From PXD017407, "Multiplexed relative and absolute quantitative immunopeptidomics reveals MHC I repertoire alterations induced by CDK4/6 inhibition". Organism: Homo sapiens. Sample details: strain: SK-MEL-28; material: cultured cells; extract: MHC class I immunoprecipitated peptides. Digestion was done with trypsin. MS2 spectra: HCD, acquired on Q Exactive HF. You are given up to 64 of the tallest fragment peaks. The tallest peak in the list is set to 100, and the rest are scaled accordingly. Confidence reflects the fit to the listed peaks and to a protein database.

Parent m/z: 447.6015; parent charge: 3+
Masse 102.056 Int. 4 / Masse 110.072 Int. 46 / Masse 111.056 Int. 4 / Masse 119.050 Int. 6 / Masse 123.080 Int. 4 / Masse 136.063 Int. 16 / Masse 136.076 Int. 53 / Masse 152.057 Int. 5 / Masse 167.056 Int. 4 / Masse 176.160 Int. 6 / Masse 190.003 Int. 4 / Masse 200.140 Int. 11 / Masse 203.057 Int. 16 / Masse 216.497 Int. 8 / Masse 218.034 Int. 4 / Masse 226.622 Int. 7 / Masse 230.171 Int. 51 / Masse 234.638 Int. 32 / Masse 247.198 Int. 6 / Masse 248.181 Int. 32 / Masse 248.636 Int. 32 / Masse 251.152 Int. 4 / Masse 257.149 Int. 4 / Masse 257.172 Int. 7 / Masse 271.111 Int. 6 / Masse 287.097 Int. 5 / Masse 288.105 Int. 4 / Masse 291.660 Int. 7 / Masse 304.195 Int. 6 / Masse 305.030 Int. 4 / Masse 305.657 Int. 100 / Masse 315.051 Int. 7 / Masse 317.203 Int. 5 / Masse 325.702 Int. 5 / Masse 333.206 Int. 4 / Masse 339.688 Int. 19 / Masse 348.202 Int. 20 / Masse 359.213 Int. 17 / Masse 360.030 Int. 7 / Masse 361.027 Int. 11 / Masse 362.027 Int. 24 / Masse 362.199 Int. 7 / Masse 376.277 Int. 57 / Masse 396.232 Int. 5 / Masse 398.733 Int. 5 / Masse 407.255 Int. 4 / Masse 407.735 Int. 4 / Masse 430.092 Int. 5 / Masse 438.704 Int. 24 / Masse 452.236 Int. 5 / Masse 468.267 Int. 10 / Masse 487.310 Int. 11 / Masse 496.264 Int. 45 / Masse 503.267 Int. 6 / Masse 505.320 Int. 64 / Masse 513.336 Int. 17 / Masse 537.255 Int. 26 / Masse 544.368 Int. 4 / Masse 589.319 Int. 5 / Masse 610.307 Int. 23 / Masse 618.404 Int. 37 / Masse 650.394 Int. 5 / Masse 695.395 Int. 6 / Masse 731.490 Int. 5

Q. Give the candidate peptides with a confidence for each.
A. RTTHNIIEK(+229.16) 0.99

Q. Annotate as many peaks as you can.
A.
  102.056 E immonium
  110.072 H immonium
  230.171 tag ion
  248.636 b4++
  305.657 b5++
  362.199 b6++
  376.277 y1+
  468.267 a4+
  487.310 y2-H2O+
  496.264 b4+
  505.320 y2+
  610.307 b5+
  618.404 y3+
  731.490 y4+

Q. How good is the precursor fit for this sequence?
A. Expected m/z 447.5998; deviation +3.9 ppm.

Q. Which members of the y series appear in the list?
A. y1, y2, y3 and y4.

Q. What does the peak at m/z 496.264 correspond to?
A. The identity of the m/z 496.264 peak is b4+: the first 4 residues (RTTH), charge 1+.